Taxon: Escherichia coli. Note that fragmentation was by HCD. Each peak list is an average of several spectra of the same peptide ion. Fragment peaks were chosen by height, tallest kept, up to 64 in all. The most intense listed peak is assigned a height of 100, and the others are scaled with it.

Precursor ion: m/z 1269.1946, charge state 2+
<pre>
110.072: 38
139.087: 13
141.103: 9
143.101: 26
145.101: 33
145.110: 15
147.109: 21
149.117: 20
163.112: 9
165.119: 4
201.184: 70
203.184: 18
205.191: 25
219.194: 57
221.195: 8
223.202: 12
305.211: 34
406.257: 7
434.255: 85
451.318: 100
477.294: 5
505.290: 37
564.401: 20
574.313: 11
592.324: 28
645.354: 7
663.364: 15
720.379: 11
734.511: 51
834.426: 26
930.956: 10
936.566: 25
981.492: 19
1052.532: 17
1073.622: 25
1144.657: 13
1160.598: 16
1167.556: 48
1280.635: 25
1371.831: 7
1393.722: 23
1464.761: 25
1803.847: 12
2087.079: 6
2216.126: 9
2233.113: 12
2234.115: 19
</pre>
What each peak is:
451.32: y1
564.40: y2
734.51: y4
936.57: y6
1073.62: y7
1144.66: y8
434.26: b1
505.29: b2
592.32: b3
663.36: b4
720.38: b5
834.43: b6
981.49: b7
1052.53: b8
1167.56: b9
1280.64: b10
1393.72: b11
1464.76: b12
930.96: b16++
2087.08: b18
574.31: b3-H2O
645.35: b4-H2O
406.26: a1
477.29: a2
110.07: imm H
305.21: intact tag
Candidate sequences: {"(itraq8)-EASAGNFADLLAHSDGLIK(itraq8)": "99%"}
Modified residues: an iTRAQ 8-plex tag on the N-terminus and an iTRAQ 8-plex tag on K19; Molecular formula: C98[13C]14H181N29[15N]2O35; Explained intensity: 63%; Order not fixed by the main ion series: S14-D15